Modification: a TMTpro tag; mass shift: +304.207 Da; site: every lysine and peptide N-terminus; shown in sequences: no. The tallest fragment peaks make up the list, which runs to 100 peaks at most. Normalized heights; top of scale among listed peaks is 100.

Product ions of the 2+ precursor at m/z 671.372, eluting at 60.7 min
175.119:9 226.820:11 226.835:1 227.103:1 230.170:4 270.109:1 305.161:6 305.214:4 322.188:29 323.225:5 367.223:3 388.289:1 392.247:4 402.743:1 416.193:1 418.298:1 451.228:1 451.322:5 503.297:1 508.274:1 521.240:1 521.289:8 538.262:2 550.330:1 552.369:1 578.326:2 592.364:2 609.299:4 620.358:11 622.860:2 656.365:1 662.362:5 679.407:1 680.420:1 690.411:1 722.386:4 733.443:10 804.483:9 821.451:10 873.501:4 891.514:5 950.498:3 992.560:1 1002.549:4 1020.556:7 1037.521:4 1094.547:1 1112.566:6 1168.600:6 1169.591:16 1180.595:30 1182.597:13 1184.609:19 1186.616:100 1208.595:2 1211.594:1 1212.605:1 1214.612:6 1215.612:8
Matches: {"SEVLASEFR": "99%"}
Molecular formula: C53[13C]7H97N13[15N]2O19; Calculated mass: 1340.7261 Da; Matched intensity: 35%; Backbone bonds with an ion: 8 of 8; Precursor neutral mass: 1340.729 Da; Order taken from the database: none
Fragment assignments: 175.12 -> y1, 305.16 -> y2-NH3, 305.21 -> intact tag, 322.19 -> y2, 392.25 -> b1, 451.23 -> y3, 521.24 -> y4-NH3, 521.29 -> b2, 538.26 -> y4, 592.36 -> a3, 609.30 -> y5, 620.36 -> b3, 662.36 -> precursor-H2O^2, 722.39 -> y6, 733.44 -> b4, 804.48 -> b5, 821.45 -> y7, 873.50 -> b6-H2O, 891.51 -> b6, 950.50 -> y8, 992.56 -> a7, 1002.55 -> b7-H2O, 1020.56 -> b7

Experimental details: For digestion, trypsin was used. The instrument was Orbitrap Fusion Lumos.